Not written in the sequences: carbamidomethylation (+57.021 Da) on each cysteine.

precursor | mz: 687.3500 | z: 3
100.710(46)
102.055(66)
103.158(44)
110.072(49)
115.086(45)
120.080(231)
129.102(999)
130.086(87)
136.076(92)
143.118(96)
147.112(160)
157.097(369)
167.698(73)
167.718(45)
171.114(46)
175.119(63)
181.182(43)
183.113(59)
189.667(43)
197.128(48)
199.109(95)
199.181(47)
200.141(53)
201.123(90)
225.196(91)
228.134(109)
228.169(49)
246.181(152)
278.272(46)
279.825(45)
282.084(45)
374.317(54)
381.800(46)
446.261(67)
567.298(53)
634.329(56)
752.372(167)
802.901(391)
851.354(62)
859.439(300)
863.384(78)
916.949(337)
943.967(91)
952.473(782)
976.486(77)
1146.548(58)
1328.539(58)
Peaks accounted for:
mz,ion
102.055,immonium E
129.102,a2+
130.086,y1-NH3+
143.118,int VA-CO
147.112,y1+
157.097,b2+
171.114,int VA
200.141,a3+
228.134,b3+
228.169,y2-H2O+
246.181,y2+
446.261,y4+
752.372,y12++
802.901,y13++
859.439,y14++
863.384,y7+
916.949,y15++
943.967,y16-NH3++
952.473,y16++
976.486,y8+
Best match: GVADLTELRELCQEAEVK (secure, 99%)
Modifications: only the fixed ones
Formula: C86H146N24O32S
Explained intensity: 72%
Bonds covered: 10 of 17
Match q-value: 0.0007

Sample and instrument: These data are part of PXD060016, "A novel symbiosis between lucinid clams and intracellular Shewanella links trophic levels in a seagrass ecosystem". Metaproteomic study of gill tissue from the lucinid clam Loripes orbiculatus collected in intertidal seagrass meadows at two sites, characterising the sulfur-oxidizing symbiont and a novel intracellular Shewanella symbiont. Twenty specimens (10 per site) were analysed. Experimental condition: organism: Loripes orbiculatus with symbionts (Candidatus Thiodiazotropha taylori, Shewanella sp.); material: gill tissue; setting: intertidal seagrass sediment. Digestion enzyme: trypsin. Spectra were acquired by HCD fragmentation; the instrument was Q Exactive HF.